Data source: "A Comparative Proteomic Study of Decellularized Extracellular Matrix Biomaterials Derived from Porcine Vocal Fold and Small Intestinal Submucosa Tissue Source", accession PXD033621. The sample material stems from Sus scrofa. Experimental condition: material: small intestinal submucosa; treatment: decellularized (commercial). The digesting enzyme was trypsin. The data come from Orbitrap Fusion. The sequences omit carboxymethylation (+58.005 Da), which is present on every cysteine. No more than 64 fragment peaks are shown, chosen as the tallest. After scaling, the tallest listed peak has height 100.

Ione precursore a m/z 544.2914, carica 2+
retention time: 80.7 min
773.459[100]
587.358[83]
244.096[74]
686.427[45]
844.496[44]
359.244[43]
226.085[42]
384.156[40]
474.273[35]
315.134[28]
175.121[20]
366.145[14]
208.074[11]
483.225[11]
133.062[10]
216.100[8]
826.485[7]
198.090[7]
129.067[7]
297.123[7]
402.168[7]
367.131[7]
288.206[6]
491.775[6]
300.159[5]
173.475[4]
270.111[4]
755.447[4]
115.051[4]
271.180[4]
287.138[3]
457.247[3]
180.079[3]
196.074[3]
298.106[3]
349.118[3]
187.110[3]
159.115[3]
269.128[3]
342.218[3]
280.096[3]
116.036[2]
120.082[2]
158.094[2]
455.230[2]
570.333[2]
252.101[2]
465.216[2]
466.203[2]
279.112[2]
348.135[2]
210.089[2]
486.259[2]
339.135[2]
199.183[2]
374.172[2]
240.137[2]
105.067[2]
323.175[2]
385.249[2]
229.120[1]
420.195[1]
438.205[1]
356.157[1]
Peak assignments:
175.121	y1
288.206	y2
359.244	y3
474.273	y4
587.358	y5
686.427	y6
773.459	y7
844.496	y8
116.036	b1
244.096	b2
315.134	b3
402.168	b4
158.094	y1-NH3
271.180	y2-NH3
342.218	y3-NH3
457.247	y4-NH3
570.333	y5-NH3
755.447	y7-H2O
826.485	y8-H2O
226.085	b2-H2O
297.123	b3-H2O
298.106	b3-NH3
384.156	b4-H2O
483.225	b5-H2O
216.100	a2
287.138	a3
374.172	a4
159.115	internal SV-CO
187.110	internal SV
229.120	internal LD
300.159	internal LDA
Peptide matches: {"[Formyl]-SQASVLDAIR": "80%", "S[Formyl]QASVLDAIR": "10%"}
These differ only in where the modification sits.
Neutral mass: 1086.568 Da